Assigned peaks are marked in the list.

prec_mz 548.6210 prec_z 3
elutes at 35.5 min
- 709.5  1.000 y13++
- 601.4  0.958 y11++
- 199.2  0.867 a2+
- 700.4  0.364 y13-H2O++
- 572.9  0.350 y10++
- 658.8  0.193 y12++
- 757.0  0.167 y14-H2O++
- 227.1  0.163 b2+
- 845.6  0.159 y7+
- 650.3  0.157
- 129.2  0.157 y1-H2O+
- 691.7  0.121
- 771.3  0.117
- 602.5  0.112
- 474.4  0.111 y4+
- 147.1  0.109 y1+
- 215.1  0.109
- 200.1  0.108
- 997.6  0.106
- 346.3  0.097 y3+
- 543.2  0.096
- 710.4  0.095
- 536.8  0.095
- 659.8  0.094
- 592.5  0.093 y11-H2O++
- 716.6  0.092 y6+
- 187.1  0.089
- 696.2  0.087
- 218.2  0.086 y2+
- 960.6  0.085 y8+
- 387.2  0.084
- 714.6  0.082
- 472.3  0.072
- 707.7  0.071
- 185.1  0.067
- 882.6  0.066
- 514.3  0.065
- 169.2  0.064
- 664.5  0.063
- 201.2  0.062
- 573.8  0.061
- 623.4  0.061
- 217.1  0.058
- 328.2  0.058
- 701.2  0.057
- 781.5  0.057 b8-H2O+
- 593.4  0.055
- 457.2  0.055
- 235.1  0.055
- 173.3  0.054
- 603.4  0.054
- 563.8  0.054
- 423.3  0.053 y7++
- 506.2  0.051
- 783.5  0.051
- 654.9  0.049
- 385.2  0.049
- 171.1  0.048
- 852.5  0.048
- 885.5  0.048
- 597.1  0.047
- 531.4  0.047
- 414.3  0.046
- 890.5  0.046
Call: LITDGPSDEELQKAK
Conf.: 0.99
PTMs: none; Theoretical neutral mass: 1642.8414 Da; Precursor mass error: -0.1 ppm; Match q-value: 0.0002; Measured neutral mass: 1642.841 Da; Stretches of unproven order: P6-S7, E10-L11

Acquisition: The sample under study is from Methylorubrum extorquens PA1. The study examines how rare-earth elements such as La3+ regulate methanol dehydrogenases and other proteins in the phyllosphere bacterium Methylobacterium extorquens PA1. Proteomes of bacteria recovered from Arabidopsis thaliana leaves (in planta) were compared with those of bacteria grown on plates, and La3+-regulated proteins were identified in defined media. Sample conditions: strain: PA1; material: bacterial cells. The protein sample was treated with trypsin for digestion. Mass spectrometer Orbitrap Fusion, fragmentation HCD. The fragment scans are low resolution (about ±0.5 m/z).